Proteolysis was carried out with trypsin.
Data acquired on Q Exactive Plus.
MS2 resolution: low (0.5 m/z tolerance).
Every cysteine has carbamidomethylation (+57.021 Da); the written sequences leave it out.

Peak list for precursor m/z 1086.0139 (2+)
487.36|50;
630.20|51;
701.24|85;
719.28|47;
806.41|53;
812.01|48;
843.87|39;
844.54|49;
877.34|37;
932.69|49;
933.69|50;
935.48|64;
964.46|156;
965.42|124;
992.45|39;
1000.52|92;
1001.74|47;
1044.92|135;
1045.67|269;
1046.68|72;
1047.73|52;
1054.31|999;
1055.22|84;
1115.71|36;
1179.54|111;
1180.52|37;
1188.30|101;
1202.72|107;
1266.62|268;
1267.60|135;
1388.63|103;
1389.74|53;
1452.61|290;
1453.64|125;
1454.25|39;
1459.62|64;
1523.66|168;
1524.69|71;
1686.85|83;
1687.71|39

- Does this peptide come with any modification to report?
  Reportable modification: yes; oxidation on M12.

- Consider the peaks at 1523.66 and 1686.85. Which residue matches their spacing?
  A residue mass of 163.06, that of tyrosine (Y), matches the observed gap of 163.19.

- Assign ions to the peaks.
  487.36 y4, 806.41 y7 +M[Oxidation]GD, 935.48 y8 +E, 1179.54 y10 +DE, 1266.62 y11 +S, 1452.61 y12 +W, 1523.66 y13 +A, 1686.85 y14 +Y, 843.87 y14^2, 719.28 b6, 992.45 b8 +WS, 630.20 b5-18, 701.24 b6-18, 877.34 a7, 964.46 a8, 1180.52 y10 iso1, 1267.60 y11 iso1, 1453.64 y12 iso1, 1524.69 y13 iso1, 1687.71 y14 iso1

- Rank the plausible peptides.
  #1 EIIEYAWSDEEM[Oxidation]GDVLKK (confidence 0.99)

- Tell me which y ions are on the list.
  y4, y7, y8, y10, y11, y12, y13 and y14.

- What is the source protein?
  DNA topoisomerase 4 subunit B (parE, Q59192), residues 549 to 566.

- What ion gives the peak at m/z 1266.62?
  m/z 1266.62, ion y11, the last 11 residues (SDEEMGDVLKK), charge 1+.

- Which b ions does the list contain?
  b6 and b8.